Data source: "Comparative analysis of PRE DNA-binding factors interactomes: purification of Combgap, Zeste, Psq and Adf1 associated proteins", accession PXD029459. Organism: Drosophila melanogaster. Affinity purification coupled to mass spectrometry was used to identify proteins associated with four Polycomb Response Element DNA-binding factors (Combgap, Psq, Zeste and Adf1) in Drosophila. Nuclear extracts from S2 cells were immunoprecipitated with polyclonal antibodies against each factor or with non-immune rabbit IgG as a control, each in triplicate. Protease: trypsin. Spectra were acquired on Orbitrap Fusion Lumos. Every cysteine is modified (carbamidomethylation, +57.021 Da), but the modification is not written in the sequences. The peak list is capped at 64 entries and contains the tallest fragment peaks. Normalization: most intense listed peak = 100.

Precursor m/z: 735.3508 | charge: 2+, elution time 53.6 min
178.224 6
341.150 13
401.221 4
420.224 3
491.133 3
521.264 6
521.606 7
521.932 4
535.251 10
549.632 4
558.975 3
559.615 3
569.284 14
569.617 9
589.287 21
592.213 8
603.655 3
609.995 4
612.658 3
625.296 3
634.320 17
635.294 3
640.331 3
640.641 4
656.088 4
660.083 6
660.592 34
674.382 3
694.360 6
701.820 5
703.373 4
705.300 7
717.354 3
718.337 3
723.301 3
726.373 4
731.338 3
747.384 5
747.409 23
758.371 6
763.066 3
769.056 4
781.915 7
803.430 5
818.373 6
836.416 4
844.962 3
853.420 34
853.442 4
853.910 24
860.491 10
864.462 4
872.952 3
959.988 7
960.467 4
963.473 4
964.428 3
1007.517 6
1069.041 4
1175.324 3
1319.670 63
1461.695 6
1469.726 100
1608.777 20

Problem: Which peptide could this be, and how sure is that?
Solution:
#1 EGFEM(ox)IIVDTSGR (confident)

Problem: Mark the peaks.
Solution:
y4+	420.224
y5+	535.251
y6+	634.320
y7+	747.409
y8+	860.491
y9+	1007.517
b6+	723.301
b5-H2O+	592.213
b6-H2O+	705.300
b7-H2O+	818.373

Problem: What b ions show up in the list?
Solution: b6.